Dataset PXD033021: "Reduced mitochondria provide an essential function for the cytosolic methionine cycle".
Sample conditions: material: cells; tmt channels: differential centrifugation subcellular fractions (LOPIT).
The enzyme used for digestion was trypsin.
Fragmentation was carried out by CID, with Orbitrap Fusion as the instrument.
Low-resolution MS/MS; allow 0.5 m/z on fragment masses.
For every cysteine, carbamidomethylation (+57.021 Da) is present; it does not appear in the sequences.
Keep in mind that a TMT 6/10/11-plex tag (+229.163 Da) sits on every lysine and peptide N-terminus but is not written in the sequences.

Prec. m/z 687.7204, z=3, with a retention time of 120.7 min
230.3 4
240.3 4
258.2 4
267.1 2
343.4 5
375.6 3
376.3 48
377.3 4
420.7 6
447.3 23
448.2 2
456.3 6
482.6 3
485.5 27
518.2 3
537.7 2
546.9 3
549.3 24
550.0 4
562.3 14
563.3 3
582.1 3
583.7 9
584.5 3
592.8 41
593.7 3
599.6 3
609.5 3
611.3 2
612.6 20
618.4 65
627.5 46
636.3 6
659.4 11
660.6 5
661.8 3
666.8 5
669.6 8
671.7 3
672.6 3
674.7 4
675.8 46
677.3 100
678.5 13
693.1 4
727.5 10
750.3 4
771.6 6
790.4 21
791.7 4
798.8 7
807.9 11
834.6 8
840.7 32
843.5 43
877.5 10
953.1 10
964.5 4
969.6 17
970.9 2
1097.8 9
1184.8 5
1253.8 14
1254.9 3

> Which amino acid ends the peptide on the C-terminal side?
Lysine [K].

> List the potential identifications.
IIGVDIEQSSIDDAK
Estimated confidence: 99%

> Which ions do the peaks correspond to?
{"y1 +K": 376.3, "y2 +A": 447.3, "y3 +D": 562.3, "y4 +D": 677.3, "y5 +I": 790.4, "y6 +S": 877.5, "y7 +S": 964.5, "y8 2+ +Q": 546.9, "y9 2+ +E": 611.3, "b1 +I": 343.4, "b2 +I": 456.3, "b4 +GV": 612.6, "b5 +D": 727.5, "b6 +I": 840.7, "b7 +E": 969.6, "b8 +Q": 1097.8, "b8 2+": 549.3, "b9 +S": 1184.8, "b9 2+": 592.8, "b11 2+ +SI": 693.1, "b13 2+ +DD": 807.9, "b14 2+ +A": 843.5, "b9-H2O 2+": 583.7, "b10-H2O": 1253.8, "b10-H2O 2+": 627.5, "b14-H2O 2+": 834.6, "b7 2+ or a3": 485.5, "y4-H2O or y10-NH3 2+": 659.4, "y1 13C": 377.3, "y2 13C": 448.2, "y3 13C": 563.3, "y4 13C": 678.5, "b10-H2O 13C": 1254.9}